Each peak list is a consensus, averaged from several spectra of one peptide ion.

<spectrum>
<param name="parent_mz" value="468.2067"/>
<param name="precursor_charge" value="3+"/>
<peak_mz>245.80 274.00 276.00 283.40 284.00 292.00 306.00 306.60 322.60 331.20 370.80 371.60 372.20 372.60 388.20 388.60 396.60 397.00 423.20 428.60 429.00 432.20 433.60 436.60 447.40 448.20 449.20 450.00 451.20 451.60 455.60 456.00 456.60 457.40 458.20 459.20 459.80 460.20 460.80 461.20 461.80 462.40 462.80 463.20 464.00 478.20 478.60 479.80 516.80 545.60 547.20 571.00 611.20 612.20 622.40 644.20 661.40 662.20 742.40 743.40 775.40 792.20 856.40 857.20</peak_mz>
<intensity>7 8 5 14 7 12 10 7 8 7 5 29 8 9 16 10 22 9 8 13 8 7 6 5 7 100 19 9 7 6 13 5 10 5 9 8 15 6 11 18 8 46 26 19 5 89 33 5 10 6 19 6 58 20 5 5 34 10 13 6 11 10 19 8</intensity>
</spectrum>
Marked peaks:
448.20 y4
547.20 y5
661.40 y6
331.20 y6 2+
792.20 y7
396.60 y7 2+
432.20 y8 2+
611.20 b5
742.40 b6
371.60 b6 2+
856.40 b7
428.60 b7 2+
478.20 b8 2+
462.40 precursor-H2O 3+
449.20 y4 M+1
612.20 b5 M+1
743.40 b6 M+1
Top candidate: HSEWAMNVGDEK, 0.99
Modifications: none | Monoisotopic mass: 1401.5983 Da | Bonds covered: 5 of 11 | From protein: Catechol O-methyltransferase A (comta, F4ZGF2) | Organism: Danio rerio | Order not fixed by the main ion series: H1-W4, G9-K12

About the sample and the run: Sample: Danio rerio. Peptide fragmentation: CID. Low-resolution MS/MS; allow 0.5 m/z on fragment masses.